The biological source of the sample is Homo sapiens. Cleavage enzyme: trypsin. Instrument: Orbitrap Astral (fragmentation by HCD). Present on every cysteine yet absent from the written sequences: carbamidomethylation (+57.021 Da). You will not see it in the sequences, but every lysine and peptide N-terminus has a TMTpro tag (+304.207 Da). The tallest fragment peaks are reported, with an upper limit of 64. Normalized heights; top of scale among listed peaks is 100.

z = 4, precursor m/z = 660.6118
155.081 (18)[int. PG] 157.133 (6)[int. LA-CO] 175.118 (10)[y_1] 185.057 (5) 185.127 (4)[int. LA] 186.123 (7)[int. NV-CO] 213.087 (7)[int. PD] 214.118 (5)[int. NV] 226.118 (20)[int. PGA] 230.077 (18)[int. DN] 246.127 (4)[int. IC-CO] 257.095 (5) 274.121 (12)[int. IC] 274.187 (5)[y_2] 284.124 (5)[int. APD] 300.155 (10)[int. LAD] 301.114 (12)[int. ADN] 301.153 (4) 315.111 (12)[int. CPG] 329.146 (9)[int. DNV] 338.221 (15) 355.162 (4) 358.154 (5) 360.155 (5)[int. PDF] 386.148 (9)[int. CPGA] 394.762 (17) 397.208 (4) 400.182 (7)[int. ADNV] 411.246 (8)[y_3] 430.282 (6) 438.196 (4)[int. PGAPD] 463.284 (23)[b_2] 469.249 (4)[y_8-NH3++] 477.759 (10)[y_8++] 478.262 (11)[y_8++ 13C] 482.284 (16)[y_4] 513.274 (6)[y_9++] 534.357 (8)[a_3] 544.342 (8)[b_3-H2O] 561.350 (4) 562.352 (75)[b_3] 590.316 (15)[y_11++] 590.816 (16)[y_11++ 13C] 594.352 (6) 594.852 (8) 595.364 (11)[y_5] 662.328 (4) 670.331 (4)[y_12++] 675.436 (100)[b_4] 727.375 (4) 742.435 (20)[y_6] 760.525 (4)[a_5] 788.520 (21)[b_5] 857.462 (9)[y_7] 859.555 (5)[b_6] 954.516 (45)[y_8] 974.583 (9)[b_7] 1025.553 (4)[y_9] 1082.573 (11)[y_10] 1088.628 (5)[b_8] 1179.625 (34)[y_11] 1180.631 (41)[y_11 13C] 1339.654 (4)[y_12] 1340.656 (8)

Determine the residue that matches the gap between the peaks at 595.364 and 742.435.
Difference 147.071, in line with phenylalanine (F) (residue mass 147.068).

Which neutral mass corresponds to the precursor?
The neutral mass is 2638.418 Da, from (m/z − 1.00728) × 4.

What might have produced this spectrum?
GTVLLADNVICPGAPDFLAHVR
Match probability: 99%
Lower-ranked matches: -